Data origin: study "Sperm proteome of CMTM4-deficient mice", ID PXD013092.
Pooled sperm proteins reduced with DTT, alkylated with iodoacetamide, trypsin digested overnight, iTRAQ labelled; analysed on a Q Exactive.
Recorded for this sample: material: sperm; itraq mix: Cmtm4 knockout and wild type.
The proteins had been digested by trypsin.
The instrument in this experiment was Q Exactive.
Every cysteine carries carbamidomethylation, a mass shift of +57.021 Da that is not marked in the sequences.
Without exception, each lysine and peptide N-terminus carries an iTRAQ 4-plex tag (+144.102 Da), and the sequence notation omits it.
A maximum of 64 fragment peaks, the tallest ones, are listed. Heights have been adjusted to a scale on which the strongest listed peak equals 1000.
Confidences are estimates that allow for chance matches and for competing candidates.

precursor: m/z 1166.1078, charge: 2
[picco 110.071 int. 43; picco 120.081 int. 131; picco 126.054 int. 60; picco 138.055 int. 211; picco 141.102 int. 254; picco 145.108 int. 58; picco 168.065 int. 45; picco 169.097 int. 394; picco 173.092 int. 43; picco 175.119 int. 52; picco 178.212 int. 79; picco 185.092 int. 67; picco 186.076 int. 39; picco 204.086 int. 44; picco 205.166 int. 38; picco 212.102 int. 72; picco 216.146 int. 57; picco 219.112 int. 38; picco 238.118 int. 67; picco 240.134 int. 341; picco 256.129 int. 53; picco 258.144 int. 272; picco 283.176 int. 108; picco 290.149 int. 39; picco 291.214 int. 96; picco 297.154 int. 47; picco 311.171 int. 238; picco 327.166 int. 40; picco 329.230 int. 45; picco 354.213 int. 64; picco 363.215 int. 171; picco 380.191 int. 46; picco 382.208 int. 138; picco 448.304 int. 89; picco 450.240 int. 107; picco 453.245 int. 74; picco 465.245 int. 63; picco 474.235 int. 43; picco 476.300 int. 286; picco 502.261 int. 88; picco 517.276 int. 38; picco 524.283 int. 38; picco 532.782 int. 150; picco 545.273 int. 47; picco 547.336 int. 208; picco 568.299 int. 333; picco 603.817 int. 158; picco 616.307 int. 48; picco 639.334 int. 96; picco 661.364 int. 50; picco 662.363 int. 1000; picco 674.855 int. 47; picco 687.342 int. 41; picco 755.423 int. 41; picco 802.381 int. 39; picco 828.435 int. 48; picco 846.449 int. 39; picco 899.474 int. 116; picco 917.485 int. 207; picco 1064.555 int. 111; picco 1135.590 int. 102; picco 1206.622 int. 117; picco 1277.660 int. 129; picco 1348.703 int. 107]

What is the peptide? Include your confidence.
AFLADPSAFAAAAPAAAATTAAPAA
ID confidence: 99%

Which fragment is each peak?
{"258.14": "y3", "216.15": "b1", "363.22": "b2", "476.30": "b3", "547.34": "b4", "662.36": "b5", "846.45": "b7", "917.49": "b8", "1064.56": "b9", "1135.59": "b10", "1206.62": "b11", "1277.66": "b12", "1348.70": "b13", "240.13": "y3-H2O", "311.17": "y4-H2O", "828.44": "b7-H2O", "899.47": "b8-H2O", "448.30": "a3", "141.10": "internal AP-CO", "169.10": "internal AP", "173.09": "internal AT", "185.09": "internal PS", "219.11": "internal AF", "238.12": "internal PSA-H2O", "256.13": "internal PSA", "290.15": "internal AFA", "382.21": "internal PAAAA", "474.24": "internal PSAFA", "545.27": "internal PSAFAA", "120.08": "imm F", "145.11": "whole tag"}

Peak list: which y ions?
y3.

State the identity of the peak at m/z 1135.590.
The identity of the m/z 1135.590 peak is b10: the first 10 residues (AFLADPSAFA), charge 1+.

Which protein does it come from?
Large ribosomal subunit protein uL10 (Rplp0, P14869), residues 267 to 291.

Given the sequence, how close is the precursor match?
The calculated m/z comes out at 1166.1087, for an error of -0.8 ppm.